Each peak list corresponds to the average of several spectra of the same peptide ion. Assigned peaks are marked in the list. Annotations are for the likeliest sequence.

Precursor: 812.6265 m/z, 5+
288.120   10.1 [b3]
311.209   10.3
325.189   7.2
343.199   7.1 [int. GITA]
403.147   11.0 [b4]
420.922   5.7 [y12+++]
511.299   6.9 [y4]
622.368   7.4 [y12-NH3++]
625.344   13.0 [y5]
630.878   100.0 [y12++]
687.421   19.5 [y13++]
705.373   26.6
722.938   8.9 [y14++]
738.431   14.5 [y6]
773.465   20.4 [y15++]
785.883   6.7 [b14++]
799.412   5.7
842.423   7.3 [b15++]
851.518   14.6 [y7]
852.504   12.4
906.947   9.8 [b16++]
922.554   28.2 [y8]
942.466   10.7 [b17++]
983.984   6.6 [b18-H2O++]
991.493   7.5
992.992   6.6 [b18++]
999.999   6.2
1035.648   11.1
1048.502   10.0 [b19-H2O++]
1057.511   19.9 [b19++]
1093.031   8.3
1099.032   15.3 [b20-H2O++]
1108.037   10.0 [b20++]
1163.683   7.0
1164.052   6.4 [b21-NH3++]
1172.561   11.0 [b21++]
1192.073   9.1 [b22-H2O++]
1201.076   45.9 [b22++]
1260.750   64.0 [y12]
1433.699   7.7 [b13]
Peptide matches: {"SEADIAAEFTRLEHIEATETEGITALPGAIALLNHLNK": "99%"}
Matched intensity: 83%; Bonds covered: 21 of 37; Order taken from the database: S1-A3, I5-E13, P27-I30, H35-K38

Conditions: Organism of origin: Escherichia coli. Precursors were fragmented using HCD.